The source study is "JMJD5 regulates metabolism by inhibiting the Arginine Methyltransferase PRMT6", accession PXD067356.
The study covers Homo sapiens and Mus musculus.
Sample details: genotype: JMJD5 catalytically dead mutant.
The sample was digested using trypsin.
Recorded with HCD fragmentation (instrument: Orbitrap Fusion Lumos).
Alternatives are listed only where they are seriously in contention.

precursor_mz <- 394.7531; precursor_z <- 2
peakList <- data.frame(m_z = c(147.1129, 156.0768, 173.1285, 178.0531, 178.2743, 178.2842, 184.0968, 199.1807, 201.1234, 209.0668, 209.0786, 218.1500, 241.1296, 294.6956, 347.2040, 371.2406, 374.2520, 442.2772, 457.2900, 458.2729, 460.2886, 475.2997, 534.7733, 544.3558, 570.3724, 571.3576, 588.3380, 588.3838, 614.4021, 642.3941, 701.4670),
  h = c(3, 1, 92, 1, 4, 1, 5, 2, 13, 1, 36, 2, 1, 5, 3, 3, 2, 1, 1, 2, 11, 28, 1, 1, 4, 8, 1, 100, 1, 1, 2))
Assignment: SIITRAK [99%]
Mods: none
Elemental formula: C34H65N11O10
Theoretical neutral mass: 787.4916 Da
Mass error: +0.1 ppm
Intensity explained: 79%
Bonds covered: 6 of 6
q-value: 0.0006
Protein: Syntaxin-binding protein 4 (Stxbp4, Q9WV89)
Protein positions: 88-94
Organism: Mus musculus
Assigned peaks:
ion	m/z
y1	147.11
a2	173.13
b2	201.12
y2	218.15
y5²⁺	294.70
int(ITR)	371.24
y3	374.25
int(ITRA)	442.28
y4-H2O	457.29
y4-NH3	458.27
y4	475.30
y5-H2O	570.37
b5	571.36
y5	588.38
a6	614.40
b6	642.39
y6	701.47